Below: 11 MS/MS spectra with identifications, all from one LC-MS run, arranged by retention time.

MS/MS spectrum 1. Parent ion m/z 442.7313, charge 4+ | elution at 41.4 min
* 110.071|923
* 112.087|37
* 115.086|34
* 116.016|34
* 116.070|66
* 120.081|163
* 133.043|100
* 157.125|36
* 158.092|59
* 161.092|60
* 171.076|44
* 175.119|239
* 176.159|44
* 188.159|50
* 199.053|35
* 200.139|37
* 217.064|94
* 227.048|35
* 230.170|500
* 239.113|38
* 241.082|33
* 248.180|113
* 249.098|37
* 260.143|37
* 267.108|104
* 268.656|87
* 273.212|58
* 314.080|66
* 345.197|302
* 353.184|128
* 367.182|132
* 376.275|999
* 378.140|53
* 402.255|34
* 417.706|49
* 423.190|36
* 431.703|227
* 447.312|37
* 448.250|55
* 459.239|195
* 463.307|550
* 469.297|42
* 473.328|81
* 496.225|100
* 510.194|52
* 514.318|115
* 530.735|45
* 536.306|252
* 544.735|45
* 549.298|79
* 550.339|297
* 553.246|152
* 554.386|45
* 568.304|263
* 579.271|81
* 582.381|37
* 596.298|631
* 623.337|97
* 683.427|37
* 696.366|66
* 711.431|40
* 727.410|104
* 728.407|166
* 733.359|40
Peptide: (+229.16)-N(+0.98)NHHEENISSK(+229.16) (0.95)
Precursor error: +0.4 ppm
Taxon: Homo sapiens
Measured neutral mass: 1766.896 Da
Peak labels: {"376.275": "y1", "110.071": "immonium H", "596.298": "b3", "463.307": "y2", "230.170": "intact tag", "345.197": "b1", "550.339": "y3", "568.304": "a3", "431.703": "b5(2+)", "459.239": "b2", "553.246": "b7(2+)", "367.182": "b4(2+)", "267.108": "int. HE", "496.225": "b6(2+)", "579.271": "b3-17", "510.194": "int. HEEN", "544.735": "b7-17(2+)", "733.359": "b4", "239.113": "int. HE-28", "249.098": "int. HE-18", "423.190": "b5-17(2+)"}

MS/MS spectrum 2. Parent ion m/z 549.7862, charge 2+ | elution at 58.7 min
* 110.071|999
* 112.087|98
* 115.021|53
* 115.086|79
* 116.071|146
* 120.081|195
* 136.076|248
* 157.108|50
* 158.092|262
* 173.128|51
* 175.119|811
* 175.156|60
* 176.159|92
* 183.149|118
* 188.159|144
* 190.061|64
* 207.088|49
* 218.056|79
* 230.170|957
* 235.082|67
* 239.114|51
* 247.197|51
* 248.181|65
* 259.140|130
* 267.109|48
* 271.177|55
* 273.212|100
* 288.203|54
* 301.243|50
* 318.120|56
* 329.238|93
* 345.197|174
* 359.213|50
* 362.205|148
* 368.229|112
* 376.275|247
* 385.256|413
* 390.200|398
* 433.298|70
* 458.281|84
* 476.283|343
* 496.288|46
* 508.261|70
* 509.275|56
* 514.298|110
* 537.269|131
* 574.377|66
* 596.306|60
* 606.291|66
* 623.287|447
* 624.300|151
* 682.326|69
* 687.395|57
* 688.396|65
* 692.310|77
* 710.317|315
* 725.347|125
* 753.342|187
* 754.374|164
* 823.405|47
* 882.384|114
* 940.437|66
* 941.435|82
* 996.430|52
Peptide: (+229.16)-DYN(+0.98)SLTR (0.99)
Precursor error: +2.0 ppm
Taxon: Homo sapiens
Measured neutral mass: 1097.558 Da
Peak labels: {"230.170": "intact tag", "175.119": "y1", "623.287": "b3", "476.283": "y4", "710.317": "b4", "158.092": "y1-17", "136.076": "immonium Y", "345.197": "b1", "754.374": "y6", "259.140": "y2-17", "112.087": "immonium R-17", "692.310": "b4-18", "508.261": "b2", "682.326": "a4", "157.108": "y1-18", "823.405": "b5"}

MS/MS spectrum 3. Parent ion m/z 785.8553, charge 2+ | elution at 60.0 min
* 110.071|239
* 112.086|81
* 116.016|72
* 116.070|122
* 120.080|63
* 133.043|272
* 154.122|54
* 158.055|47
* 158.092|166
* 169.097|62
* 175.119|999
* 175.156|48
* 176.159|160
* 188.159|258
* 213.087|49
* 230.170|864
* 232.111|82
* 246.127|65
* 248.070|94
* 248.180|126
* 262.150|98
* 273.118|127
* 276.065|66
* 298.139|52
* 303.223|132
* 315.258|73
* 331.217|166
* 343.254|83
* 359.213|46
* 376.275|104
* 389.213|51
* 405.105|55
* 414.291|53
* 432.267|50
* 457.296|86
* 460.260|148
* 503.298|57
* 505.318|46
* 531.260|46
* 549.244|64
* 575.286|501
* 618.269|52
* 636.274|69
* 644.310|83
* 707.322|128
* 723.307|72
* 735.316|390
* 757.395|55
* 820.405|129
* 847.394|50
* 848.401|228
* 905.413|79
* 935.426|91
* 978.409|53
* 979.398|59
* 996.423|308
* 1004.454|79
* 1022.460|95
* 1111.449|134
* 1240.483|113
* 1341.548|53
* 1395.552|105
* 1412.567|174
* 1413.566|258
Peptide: (+229.16)-TEN(+0.98)C(+57.02)LSSC(+57.02)VDR (0.99)
Precursor error: -0.4 ppm
Taxon: Homo sapiens
Measured neutral mass: 1569.696 Da
Peak labels: {"175.119": "y1", "230.170": "intact tag", "575.286": "b3", "735.316": "b4", "996.423": "y8", "133.043": "immonium C(cam)", "848.401": "b5", "331.217": "b1", "158.092": "y1-17", "460.260": "b2", "1111.449": "y9", "303.223": "a1", "820.405": "a5", "707.322": "a4", "273.118": "y2-17", "1240.483": "y10", "1022.460": "b7", "248.070": "int. SC(+57.02)", "935.426": "b6", "112.086": "immonium R-17", "1004.454": "b7-18", "723.307": "y6", "636.274": "y5", "276.065": "int. N(+0.98)C(+57.02)", "549.244": "y4", "979.398": "y8-17", "405.105": "int. EN(+0.98)C(+57.02)", "978.409": "y8-18", "618.269": "y5-18", "389.213": "y3", "432.267": "a2"}

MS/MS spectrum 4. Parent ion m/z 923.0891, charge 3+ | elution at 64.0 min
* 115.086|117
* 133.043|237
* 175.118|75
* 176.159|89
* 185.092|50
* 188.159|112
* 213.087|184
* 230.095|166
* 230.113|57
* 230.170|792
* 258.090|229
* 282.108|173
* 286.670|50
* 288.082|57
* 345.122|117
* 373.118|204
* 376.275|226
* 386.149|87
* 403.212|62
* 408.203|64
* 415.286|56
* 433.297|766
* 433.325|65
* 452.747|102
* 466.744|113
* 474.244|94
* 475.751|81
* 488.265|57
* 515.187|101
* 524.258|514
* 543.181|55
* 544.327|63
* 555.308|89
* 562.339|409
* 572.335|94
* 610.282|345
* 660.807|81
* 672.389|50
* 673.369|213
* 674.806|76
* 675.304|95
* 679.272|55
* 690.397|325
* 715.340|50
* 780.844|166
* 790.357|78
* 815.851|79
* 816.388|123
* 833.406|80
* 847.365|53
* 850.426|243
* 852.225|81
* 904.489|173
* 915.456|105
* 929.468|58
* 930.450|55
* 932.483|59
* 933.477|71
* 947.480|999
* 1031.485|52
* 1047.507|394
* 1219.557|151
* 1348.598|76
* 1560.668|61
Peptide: (+229.16)-ARDC(+57.02)TVN(+0.98)GDEPDC(+57.02)VPC(+57.02)QEGK(+229.16) isolated at M+1 (0.90)
Taxon: Homo sapiens
Measured neutral mass: 2766.245 Da (M+1 peak)
Peak labels: {"947.480": "y6", "230.170": "intact tag", "433.297": "y2", "524.258": "b7(2+)", "562.339": "y3", "1047.507": "b7", "610.282": "b9(2+)", "690.397": "y4", "850.426": "y5", "133.043": "immonium C(cam)", "258.090": "int. PC(+57.02)", "376.275": "y1", "673.369": "y4-17", "373.118": "int. PDC(+57.02)", "213.087": "int. PD", "904.489": "a6", "230.095": "int. PC(+57.02)-28", "780.844": "b12(2+)", "1219.557": "b9", "816.388": "b5-17", "466.744": "b6(2+)", "915.456": "b6-17", "675.304": "b10(2+) 13C", "572.335": "b3", "474.244": "y6(2+)", "555.308": "b3-17", "386.149": "int. PC(+57.02)Q", "833.406": "b5", "674.806": "b10(2+)", "1348.598": "b10", "408.203": "b5-18(2+)", "544.327": "y3-18", "1560.668": "b12", "932.483": "b6", "929.468": "y6-18", "288.082": "int. N(+0.98)GD", "415.286": "y2-18", "930.450": "y6-17", "185.092": "int. PD-28", "715.340": "b4-17", "672.389": "y4-18", "286.670": "b3(2+)"}

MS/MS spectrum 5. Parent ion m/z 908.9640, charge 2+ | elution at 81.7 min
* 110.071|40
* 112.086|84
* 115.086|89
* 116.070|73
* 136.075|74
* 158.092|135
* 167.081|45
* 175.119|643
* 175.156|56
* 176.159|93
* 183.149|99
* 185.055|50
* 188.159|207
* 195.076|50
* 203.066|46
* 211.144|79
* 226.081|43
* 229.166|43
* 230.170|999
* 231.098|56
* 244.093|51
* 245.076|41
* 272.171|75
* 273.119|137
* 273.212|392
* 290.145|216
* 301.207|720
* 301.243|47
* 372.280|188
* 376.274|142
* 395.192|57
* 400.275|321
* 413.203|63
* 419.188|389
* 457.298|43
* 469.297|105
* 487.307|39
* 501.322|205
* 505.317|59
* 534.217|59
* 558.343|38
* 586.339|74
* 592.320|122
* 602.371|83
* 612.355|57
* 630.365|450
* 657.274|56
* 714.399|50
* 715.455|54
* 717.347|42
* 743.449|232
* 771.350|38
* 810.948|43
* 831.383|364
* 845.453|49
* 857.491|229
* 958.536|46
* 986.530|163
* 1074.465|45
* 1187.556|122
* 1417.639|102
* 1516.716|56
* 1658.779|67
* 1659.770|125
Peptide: (+229.16)-AVTELNEPLSN(+0.98)EDR (0.99)
Precursor error: +4.5 ppm
Taxon: Homo sapiens
Measured neutral mass: 1815.913 Da
Peak labels: {"230.170": "intact tag", "301.207": "b1", "175.119": "y1", "630.365": "b4", "273.212": "a1", "419.188": "y3", "831.383": "y7", "400.275": "b2", "743.449": "b5", "857.491": "b6", "290.145": "y2", "501.322": "b3", "372.280": "a2", "986.530": "b7", "273.119": "y2-17", "158.092": "y1-17", "1187.556": "y10", "1417.639": "y12", "183.149": "int. PL-28", "112.086": "immonium R-17", "602.371": "a4", "211.144": "int. PL", "413.203": "int. PLSN(+0.98)", "534.217": "y4", "612.355": "b4-18", "231.098": "int. TE", "1516.716": "y13", "657.274": "int. PLSN(+0.98)ED", "715.455": "a5", "244.093": "int. NE", "185.055": "int. SN(+0.98)-18", "203.066": "int. SN(+0.98)", "958.536": "a7", "1074.465": "y9", "226.081": "int. NE-18", "245.076": "int. N(+0.98)E"}

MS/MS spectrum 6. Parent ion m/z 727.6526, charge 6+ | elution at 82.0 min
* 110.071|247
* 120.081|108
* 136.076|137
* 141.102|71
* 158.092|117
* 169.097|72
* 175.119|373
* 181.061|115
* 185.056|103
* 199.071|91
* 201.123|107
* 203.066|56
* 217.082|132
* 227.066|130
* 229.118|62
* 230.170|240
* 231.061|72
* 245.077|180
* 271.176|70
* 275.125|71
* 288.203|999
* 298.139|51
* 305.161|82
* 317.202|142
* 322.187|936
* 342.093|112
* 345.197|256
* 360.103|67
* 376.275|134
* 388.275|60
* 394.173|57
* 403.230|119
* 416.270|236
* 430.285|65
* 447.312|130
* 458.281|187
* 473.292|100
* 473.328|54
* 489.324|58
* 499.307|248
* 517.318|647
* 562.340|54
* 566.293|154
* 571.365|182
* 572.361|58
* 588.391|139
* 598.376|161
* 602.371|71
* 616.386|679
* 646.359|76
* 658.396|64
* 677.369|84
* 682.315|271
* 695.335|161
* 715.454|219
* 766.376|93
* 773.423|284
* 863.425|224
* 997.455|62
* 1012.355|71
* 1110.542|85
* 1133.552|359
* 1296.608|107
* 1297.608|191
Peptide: (+229.16)-SVTVVEDDEDEDGDDLLHHHHGSHC(+57.02)SSSGDPAEYN(+0.98)LR (0.90)
Precursor error: +0.8 ppm
Taxon: Homo sapiens
Measured neutral mass: 4359.872 Da
Peak labels: {"288.203": "y2", "616.386": "b4", "517.318": "b3", "175.119": "y1", "499.307": "b3-18", "110.071": "immonium H", "230.170": "intact tag", "416.270": "b2", "863.425": "y7", "715.454": "b5", "245.077": "int. ED", "598.376": "b4-18", "695.335": "y5", "566.293": "y4", "317.202": "b1", "588.391": "a4", "136.076": "immonium Y", "217.082": "int. ED-28", "227.066": "int. ED-18", "403.230": "y3", "158.092": "y1-17", "342.093": "int. EDD-18", "201.123": "int. VT", "766.376": "y6", "169.097": "int. PA", "231.061": "int. DD", "275.125": "int. HH", "141.102": "int. PA-28", "271.176": "y2-17", "360.103": "int. EDD", "229.118": "int. VE", "388.275": "a2", "489.324": "a3", "203.066": "int. DD-28", "298.139": "int. PAE"}

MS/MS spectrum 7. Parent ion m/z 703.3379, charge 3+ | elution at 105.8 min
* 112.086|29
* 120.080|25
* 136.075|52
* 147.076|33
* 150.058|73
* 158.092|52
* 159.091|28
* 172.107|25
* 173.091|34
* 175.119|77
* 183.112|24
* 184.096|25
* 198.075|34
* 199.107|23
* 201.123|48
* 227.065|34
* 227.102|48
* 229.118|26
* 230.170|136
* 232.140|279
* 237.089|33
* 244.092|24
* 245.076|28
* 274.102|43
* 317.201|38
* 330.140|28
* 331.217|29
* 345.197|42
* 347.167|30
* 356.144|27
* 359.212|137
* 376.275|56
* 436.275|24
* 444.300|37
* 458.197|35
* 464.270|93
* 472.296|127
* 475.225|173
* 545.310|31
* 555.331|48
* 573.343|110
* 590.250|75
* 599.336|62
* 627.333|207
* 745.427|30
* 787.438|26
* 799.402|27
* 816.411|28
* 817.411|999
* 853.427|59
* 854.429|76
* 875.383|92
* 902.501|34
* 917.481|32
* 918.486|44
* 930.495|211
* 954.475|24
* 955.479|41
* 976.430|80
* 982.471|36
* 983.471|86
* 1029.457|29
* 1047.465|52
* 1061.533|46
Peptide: (+229.16)-EITEN(+0.98)LMATGDLDQDGR (0.98)
Precursor error: -1.1 ppm
Taxon: Homo sapiens
Measured neutral mass: 2106.992 Da
Peak labels: {"817.411": "b5", "232.140": "y2", "930.495": "b6", "475.225": "y4", "359.212": "b1", "230.170": "intact tag", "472.296": "b2", "573.343": "b3", "875.383": "y8", "976.430": "y9", "175.119": "y1", "590.250": "y5", "158.092": "y1-17", "1047.465": "y10", "201.123": "int. N(+0.98)L-28", "555.331": "b3-18", "1061.533": "b7", "274.102": "int. TGD", "444.300": "a2", "458.197": "y4-17", "227.065": "int. EN(+0.98)-18", "173.091": "int. AT", "902.501": "a6", "347.167": "y3", "112.086": "immonium R-17", "331.217": "a1", "1029.457": "y10-18", "330.140": "y3-17", "245.076": "int. EN(+0.98)", "799.402": "b5-18", "229.118": "int. N(+0.98)L", "244.092": "int. DQ"}

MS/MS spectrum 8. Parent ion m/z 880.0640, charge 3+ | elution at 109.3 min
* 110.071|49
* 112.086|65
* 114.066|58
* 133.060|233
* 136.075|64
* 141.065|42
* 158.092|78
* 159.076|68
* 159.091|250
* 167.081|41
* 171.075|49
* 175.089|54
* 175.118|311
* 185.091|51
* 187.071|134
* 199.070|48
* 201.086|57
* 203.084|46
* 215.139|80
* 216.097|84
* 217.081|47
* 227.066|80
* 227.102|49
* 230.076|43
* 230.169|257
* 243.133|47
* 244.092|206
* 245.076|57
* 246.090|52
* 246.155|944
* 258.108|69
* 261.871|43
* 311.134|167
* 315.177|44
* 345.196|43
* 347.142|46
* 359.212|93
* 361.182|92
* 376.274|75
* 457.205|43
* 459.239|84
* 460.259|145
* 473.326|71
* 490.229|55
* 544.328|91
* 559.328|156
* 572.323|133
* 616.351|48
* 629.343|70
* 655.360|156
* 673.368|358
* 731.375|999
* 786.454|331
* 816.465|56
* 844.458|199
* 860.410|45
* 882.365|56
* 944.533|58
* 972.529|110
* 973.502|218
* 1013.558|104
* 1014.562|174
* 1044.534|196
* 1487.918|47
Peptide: (+229.16)-ETVGDLEAMNEMNDELQEN(+0.98)AR (0.98)
Precursor error: -1.3 ppm
Taxon: Homo sapiens
Measured neutral mass: 2637.170 Da
Peak labels: {"731.375": "b5", "246.155": "y2", "175.118": "y1", "230.169": "intact tag", "973.502": "b7", "244.092": "int. NE", "844.458": "b6", "1044.534": "b8", "559.328": "b3", "460.259": "b2", "187.071": "int. N(+0.98)A", "359.212": "b1", "361.182": "y3", "216.097": "int. NE-28", "215.139": "int. LE-28", "227.066": "int. DE-18", "158.092": "y1-17", "258.108": "int. QE", "159.076": "int. N(+0.98)A-28", "112.086": "immonium R-17", "201.086": "int. EA", "245.076": "int. DE", "816.465": "a6", "490.229": "y4", "175.089": "int. AM-28", "246.090": "int. MN", "616.351": "b4", "243.133": "int. LE", "217.081": "int. DE-28", "203.084": "int. AM", "860.410": "y7", "230.076": "int. ND"}

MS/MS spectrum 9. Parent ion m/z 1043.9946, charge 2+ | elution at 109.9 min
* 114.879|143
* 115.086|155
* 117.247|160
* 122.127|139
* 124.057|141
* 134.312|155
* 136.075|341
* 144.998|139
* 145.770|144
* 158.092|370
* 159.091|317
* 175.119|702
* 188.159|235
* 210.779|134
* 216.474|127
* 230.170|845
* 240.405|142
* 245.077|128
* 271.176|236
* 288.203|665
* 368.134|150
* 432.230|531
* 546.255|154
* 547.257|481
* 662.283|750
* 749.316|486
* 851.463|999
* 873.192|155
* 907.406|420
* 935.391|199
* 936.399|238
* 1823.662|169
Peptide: (+229.16)-SDDDSWVSN(+0.98)GTYLELR (0.90)
Precursor error: +2.5 ppm
Taxon: Homo sapiens
Measured neutral mass: 2085.975 Da
Peak labels: {"851.463": "y7", "230.170": "intact tag", "662.283": "b4", "175.119": "y1", "288.203": "y2", "432.230": "b2", "749.316": "b5", "547.257": "b3", "907.406": "a6", "158.092": "y1-17", "136.075": "immonium Y", "159.091": "immonium W", "271.176": "y2-17", "935.391": "b6"}

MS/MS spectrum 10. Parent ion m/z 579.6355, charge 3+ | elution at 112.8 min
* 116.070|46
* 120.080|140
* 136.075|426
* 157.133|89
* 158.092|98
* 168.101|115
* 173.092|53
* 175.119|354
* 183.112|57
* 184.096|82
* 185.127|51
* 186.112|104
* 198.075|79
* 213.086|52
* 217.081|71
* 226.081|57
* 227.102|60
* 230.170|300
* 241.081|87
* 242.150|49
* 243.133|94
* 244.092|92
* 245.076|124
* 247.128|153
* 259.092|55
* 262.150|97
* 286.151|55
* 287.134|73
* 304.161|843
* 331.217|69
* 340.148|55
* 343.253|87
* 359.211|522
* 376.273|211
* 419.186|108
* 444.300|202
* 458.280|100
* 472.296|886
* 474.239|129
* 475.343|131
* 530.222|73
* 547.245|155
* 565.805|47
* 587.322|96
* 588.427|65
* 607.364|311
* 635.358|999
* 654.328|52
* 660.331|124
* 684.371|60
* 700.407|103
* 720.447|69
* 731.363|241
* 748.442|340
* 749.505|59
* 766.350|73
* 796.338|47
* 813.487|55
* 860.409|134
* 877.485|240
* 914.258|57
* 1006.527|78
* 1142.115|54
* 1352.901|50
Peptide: (+229.16)-ELYLEEALQN(+0.98)ER (0.99)
Precursor error: +0.9 ppm
Taxon: Homo sapiens
Measured neutral mass: 1735.885 Da
Peak labels: {"635.358": "b3", "472.296": "b2", "304.161": "y2", "359.211": "b1", "136.075": "immonium Y", "175.119": "y1", "748.442": "b4", "607.364": "a3", "230.170": "intact tag", "731.363": "y6", "877.485": "b5", "444.300": "a2", "547.245": "y4", "860.409": "y7", "245.076": "int. N(+0.98)E", "660.331": "y5", "419.186": "y3", "158.092": "y1-17", "243.133": "int. LE", "244.092": "int. QN(+0.98)", "157.133": "int. AL-28", "241.081": "int. EE-18", "1006.527": "b6", "530.222": "y4-17", "287.134": "y2-17", "217.081": "int. N(+0.98)E-28", "331.217": "a1", "720.447": "a4", "259.092": "int. EE", "286.151": "y2-18", "185.127": "int. AL", "242.150": "int. LQ"}

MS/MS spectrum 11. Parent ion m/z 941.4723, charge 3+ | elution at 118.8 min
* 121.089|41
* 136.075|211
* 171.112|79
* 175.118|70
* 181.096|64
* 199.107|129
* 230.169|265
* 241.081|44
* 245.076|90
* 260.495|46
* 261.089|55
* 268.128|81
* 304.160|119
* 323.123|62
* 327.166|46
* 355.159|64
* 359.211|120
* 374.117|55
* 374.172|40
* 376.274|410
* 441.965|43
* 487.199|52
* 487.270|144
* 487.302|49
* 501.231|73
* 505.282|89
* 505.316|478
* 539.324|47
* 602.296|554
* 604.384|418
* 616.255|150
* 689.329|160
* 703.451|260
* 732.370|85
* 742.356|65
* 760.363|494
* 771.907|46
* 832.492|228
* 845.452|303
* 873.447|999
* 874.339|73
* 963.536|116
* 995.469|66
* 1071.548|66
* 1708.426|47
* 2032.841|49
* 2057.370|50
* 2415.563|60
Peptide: (+229.16)-EQN(+0.98)SALPTSSQDEELMEVVEK(+229.16) (0.99)
Precursor error: +0.2 ppm
Taxon: Homo sapiens
Measured neutral mass: 2821.395 Da
Peak labels: {"873.447": "b6", "602.296": "b3", "760.363": "b5", "505.316": "y2", "604.384": "y3", "376.274": "y1", "845.452": "a6", "230.169": "intact tag", "703.451": "y4", "832.492": "y5", "689.329": "b4", "616.255": "int. PTSSQD", "487.270": "b2", "199.107": "int. PT", "359.211": "b1", "963.536": "y6", "245.076": "int. DE", "732.370": "a5", "171.112": "int. PT-28", "501.231": "int. PTSSQ", "1071.548": "b8", "742.356": "b5-18", "181.096": "int. PT-18", "261.089": "int. ME", "374.117": "int. DEE", "487.199": "int. DEEL", "487.302": "y2-18", "374.172": "int. ELM"}

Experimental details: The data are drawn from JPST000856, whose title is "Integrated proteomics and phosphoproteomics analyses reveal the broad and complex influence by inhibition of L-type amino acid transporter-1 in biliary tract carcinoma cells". Taxonomy: Homo sapiens. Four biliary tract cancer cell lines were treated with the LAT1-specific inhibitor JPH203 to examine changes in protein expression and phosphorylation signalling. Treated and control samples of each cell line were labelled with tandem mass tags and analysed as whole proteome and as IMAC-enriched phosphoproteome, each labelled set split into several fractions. Sample conditions: strain: KKU-213; material: biliary tract cancer cells; extract: whole proteome. Enzyme used for proteolysis: trypsin. Acquisition instrument: Q Exactive.